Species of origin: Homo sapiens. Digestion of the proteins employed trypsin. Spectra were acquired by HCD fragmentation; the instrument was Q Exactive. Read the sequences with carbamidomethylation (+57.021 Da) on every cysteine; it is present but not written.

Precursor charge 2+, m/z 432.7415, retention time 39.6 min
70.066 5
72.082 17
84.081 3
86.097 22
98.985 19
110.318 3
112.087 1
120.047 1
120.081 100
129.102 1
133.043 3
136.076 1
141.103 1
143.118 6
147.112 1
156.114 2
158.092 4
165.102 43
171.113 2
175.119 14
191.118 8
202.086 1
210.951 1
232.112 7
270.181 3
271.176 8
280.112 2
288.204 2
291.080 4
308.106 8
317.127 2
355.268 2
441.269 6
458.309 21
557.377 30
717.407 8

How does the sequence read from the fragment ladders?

The precursor is at m/z 432.7415, its charge is 2+, and its neutral mass is 863.468 Da.

y fragments, read from the C-terminus, starting with one water and one proton (19.018):
y1 175.119: +156.101 = R
y2 288.204: +113.085 = L/I
y4 458.309: +170.105 = a gap, perhaps A + V, or G + L/I
y5 557.377: +99.068 = V
y6 717.407: +160.030 = C(+57.02)
What remains between the final y ion and the whole peptide (MH+)? 147.07 = F

These singly charged ions give only part of the sequence: FCV<gap 170.105>LR. Leu and Ile weigh the same, so both are written L.

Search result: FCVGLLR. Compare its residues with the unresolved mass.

- GL: calculated 170.106, observed 170.105
The peptide's calculated mass is 863.469 Da.

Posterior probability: 99%
Peak annotations:
ion	m/z
V immonium	72.082
L/I immonium	86.097
R-17 immonium	112.087
F immonium	120.081
C(cam) immonium	133.043
internal GL-28	143.118
y1-17	158.092
internal GL	171.113
y1	175.119
internal VGL	270.181
y2-17	271.176
a2	280.112
y2	288.204
b2	308.106
internal CVG	317.127
y4	458.309
y5	557.377
y6	717.407